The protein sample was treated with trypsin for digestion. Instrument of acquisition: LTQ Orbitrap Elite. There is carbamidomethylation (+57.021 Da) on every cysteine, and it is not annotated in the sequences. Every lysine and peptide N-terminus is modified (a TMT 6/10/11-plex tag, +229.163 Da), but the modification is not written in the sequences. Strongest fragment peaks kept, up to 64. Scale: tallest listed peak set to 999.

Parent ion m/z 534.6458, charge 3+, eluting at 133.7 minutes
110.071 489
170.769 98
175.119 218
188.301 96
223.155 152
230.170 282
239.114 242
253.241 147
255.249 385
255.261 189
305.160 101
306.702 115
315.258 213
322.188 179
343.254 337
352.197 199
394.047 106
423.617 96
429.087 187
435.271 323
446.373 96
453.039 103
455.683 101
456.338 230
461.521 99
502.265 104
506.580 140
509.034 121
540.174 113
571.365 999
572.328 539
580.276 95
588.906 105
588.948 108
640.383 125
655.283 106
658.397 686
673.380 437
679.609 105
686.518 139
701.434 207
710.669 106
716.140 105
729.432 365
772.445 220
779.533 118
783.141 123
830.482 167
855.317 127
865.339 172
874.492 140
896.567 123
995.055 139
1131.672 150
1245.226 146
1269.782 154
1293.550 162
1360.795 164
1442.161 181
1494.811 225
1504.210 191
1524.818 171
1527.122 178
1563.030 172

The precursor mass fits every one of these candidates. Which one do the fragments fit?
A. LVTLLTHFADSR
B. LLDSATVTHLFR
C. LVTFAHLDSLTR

B, that is, LLDSATVTHLFR. b and y ions matched: 2 for A, 12 for B and 2 for C.

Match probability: 99%
Peak labels:
- 175.12: y1
- 322.19: y2
- 435.27: y3
- 572.33: y4
- 673.38: y5
- 772.45: y6
- 343.25: b1
- 456.34: b2
- 571.37: b3
- 658.40: b4
- 729.43: b5
- 830.48: b6
- 305.16: y2-NH3
- 640.38: b4-H2O
- 315.26: a1
- 701.43: a5
- 239.11: int. TH
- 352.20: int. THL
- 110.07: H immonium
- 230.17: cleaved tag